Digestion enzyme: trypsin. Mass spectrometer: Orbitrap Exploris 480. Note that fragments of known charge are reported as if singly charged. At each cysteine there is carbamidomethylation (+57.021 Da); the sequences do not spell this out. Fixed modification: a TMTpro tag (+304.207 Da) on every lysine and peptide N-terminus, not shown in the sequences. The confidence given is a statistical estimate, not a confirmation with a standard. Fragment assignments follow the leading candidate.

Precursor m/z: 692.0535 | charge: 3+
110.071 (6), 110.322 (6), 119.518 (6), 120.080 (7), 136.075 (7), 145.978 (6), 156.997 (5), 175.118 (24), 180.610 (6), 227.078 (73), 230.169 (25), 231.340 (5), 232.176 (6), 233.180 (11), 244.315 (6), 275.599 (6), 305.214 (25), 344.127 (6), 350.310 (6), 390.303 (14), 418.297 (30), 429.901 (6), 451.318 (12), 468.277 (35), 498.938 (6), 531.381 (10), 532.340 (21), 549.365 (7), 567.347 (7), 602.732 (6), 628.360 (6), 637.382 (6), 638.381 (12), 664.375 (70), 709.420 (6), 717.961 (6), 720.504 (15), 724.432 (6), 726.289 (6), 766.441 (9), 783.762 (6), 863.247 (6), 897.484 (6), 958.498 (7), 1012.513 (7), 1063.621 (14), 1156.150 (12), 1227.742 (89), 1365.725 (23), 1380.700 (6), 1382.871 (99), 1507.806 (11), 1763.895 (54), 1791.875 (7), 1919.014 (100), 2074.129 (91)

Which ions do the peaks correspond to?
y1 +R (175.118) | y3 +LK (720.504) | y6 +PMD (1063.621) | y9 +GMN (1365.725) | y11 +AA (1507.806) | b1 +Y (468.277) | b2 +V (567.347) | b3 +A (638.381) | b4 +A (709.420) | b5 +G (766.441) | b6 +M (897.484) | parent (2074.129) | imm(Y) (136.075) | intact tag (305.214)

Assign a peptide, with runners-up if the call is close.
YVAAGMNPMDLKR - 0.99

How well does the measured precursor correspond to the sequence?
Theoretical m/z = 692.0526, thus error = +1.3 ppm.

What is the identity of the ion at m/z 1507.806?
m/z 1507.806 is labelled y11, which refers to the last 11 residues (AAGMNPMDLKR), charge 1+.